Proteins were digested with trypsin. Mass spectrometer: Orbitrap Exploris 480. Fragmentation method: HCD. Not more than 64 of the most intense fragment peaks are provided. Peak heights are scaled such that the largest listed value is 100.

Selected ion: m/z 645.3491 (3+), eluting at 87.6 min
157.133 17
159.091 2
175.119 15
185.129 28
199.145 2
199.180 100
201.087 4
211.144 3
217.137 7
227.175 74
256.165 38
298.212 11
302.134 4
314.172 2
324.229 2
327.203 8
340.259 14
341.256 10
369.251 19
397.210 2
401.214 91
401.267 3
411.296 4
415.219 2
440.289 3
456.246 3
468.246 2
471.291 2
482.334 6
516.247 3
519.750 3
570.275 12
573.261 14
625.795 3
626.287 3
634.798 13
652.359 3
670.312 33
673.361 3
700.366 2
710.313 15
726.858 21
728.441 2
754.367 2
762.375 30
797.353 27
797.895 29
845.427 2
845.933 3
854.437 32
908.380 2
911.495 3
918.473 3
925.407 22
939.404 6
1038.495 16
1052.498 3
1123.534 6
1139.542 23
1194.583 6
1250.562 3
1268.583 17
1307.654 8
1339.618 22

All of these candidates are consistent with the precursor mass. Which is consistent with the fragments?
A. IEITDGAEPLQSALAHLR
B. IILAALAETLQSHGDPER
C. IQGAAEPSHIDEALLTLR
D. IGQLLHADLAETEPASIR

IILAALAETLQSHGDPER, choice B. Matching the b and y ions to the spectrum gives 1 for A, 21 for B, 2 for C and 1 for D.

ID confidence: 99%
Peak annotations: int(LA-CO) at 157.133; y1 at 175.119; int(LA) at 185.129; a2 at 199.180; int(AE) at 201.087; b2 at 227.175; int(LAA) at 256.165; int(ILA) at 298.212; int(AET) at 302.134; int(LAE) at 314.172; int(AALA) at 327.203; b3 at 340.259; int(ILAA) at 369.251; y3 at 401.214; b4 at 411.296; int(LAET) at 415.219; b5 at 482.334; y9++ at 519.750; y10++ at 570.275; y5 at 573.261; y11-H2O++ at 625.795; y11-NH3++ at 626.287; y11++ at 634.798; y12++ at 670.312; y13++ at 726.858; y14++ at 762.375; y7 at 797.353; y15++ at 797.895; y16-H2O++ at 845.427; y16-H2O++ isotope at 845.933; y16++ at 854.437; y8-NH3 at 908.380; y8 at 925.407; y9 at 1038.495; y10 at 1139.542; y11 at 1268.583; y12 at 1339.618